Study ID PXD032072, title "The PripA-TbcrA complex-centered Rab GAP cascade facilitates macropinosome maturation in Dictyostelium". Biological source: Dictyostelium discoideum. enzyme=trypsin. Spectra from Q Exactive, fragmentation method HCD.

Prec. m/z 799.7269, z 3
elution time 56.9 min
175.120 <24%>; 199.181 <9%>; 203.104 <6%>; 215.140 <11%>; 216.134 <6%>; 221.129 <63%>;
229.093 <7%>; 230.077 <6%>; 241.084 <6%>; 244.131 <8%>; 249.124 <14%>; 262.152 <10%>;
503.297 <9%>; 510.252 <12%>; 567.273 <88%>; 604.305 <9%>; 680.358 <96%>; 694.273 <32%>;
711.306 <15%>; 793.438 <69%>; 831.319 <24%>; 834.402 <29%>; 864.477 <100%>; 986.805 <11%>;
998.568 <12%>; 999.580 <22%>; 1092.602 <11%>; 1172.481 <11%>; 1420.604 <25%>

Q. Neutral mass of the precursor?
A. The calculation (m/z − 1.00728) × 3 returns 2396.159 Da.

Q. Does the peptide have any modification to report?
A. No modifications to list.

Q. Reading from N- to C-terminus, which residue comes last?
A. That is arginine (R).

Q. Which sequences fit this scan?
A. TFNNIKDENNDDIAIIGMGFR (0.99)

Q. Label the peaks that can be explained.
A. y8 (864.48), y6 (680.36), y5 (567.27), y7 (793.44), a2 (221.13), b12 (1420.60), y1 (175.12), b2 (249.12), y4 (510.25), y10 (1092.60), internal-KD (244.13), internal-NN (229.09), internal-KD-CO (216.13), internal-ND (230.08)

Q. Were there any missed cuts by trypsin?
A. Number missed: 1, directly after K6.

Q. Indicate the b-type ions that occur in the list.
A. b2 and b12.